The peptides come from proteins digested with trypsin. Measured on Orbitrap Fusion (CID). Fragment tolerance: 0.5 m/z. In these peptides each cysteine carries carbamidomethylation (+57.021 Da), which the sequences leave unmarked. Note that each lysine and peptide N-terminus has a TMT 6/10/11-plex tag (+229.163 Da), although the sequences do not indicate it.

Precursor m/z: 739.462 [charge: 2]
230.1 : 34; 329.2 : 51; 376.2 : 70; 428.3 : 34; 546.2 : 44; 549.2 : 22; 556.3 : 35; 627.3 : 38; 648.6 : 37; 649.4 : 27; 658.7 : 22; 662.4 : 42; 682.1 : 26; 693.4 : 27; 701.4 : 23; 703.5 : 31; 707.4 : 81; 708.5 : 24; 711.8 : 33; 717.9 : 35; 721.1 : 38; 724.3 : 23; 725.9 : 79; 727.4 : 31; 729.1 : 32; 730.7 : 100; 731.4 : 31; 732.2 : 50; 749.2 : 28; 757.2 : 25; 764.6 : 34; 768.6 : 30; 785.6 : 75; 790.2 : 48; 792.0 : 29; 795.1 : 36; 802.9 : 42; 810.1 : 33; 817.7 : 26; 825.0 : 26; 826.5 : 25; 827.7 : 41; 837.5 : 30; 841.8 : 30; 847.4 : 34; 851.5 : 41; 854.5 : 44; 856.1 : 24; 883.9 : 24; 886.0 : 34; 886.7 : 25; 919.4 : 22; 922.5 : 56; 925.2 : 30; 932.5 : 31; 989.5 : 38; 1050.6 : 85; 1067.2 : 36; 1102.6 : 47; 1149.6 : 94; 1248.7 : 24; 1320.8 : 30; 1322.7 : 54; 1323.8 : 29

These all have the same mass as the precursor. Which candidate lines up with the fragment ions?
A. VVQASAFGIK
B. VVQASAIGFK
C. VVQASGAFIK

Answer: A
Matched fragment ions of the b and y series: 16 for A, 13 for B and 13 for C.

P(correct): 99%
Fragment matches:
m/z 329.2: b1
m/z 376.2: y1
m/z 428.3: b2
m/z 556.3: b3
m/z 627.3: b4
m/z 693.4: y4
m/z 730.7: precursor-H2O++
m/z 764.6: y5
m/z 851.5: y6
m/z 922.5: y7
m/z 932.5: b7
m/z 989.5: b8
m/z 1050.6: y8
m/z 1102.6: b9
m/z 1149.6: y9